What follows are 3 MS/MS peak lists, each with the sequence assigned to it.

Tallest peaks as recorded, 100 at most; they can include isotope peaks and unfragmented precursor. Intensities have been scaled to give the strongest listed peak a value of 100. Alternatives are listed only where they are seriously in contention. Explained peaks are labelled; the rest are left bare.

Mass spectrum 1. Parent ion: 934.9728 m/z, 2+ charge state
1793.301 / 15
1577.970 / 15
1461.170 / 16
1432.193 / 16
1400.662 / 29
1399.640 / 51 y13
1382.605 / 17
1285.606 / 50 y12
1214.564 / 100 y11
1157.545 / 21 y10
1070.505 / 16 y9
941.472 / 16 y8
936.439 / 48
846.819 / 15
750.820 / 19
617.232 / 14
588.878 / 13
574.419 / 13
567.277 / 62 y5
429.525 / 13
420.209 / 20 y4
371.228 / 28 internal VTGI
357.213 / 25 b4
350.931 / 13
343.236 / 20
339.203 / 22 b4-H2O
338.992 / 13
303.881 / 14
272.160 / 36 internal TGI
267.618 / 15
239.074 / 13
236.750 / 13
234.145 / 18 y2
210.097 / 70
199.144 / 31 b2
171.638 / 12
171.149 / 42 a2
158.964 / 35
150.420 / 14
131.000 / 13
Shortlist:
1. VVTGINAGSEFQVFDASK - confident, 99%
Theoretical neutral mass: 1867.9316 Da
Bonds covered: 11 of 17
Order not shown by the fragments: T3-G4, F11-V13, D15-A16, S17-K18

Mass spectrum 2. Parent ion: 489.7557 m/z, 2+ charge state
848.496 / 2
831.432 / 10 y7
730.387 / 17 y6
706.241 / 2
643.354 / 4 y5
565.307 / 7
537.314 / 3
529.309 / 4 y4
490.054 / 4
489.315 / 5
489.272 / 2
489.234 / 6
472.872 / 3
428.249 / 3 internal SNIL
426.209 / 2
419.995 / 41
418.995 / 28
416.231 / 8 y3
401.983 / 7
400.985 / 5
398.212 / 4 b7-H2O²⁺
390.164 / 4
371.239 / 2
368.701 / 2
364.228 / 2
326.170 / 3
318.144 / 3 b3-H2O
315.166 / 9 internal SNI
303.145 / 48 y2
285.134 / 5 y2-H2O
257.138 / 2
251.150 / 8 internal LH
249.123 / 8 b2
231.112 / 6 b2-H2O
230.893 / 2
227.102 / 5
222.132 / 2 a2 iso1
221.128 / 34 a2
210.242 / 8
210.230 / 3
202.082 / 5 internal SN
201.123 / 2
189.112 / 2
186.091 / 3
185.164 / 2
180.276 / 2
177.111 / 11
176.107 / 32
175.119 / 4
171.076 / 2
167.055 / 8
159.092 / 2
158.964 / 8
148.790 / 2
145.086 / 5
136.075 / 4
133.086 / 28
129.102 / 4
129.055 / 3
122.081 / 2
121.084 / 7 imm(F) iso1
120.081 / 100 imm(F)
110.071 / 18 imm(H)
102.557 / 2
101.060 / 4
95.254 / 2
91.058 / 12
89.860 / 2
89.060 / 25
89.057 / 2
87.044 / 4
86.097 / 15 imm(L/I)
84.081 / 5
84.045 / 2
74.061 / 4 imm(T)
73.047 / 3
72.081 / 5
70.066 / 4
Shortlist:
1. FTSNILHF - confident, 99%
Theoretical neutral mass: 977.4971 Da
Bonds covered: 6 of 7
Order not shown by the fragments: H7-F8

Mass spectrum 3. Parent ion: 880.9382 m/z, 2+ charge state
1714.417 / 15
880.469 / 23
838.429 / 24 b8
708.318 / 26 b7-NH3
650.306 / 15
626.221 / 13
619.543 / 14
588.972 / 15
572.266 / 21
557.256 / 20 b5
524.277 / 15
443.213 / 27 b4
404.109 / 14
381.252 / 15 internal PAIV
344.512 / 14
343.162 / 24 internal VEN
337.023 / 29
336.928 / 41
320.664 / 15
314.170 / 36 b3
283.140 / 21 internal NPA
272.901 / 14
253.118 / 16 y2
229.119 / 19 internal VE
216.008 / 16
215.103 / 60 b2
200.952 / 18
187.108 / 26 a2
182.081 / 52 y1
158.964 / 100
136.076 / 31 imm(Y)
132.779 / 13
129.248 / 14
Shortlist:
1. DVVENPAIVAGGGSIEAY - fairly confident, 90%
Theoretical neutral mass: 1759.8628 Da
Bonds covered: 7 of 17
Order not shown by the fragments: D1-V2, P6-I8, V9-E16

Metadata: The biological source of the sample is Candidatus Nitrosocaldus cavascurensis. The study investigates the subunit composition of the archaeal ammonia monooxygenase (AMO) complex using blue-native PAGE complexome profiling of membrane protein complexes. This dataset covers the thermophilic ammonia-oxidizing archaeon Nitrosocaldus cavascurensis, grown as a bioreactor batch culture; selected gel bands from one membrane preparation were analysed by mass spectrometry. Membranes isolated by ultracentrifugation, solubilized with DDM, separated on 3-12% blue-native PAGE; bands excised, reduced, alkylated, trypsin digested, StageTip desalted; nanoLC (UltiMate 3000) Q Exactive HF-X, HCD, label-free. Digestion protease: trypsin. The peak lists were processed by MaxQuant, which moves fragments of known charge to their 1+ m/z.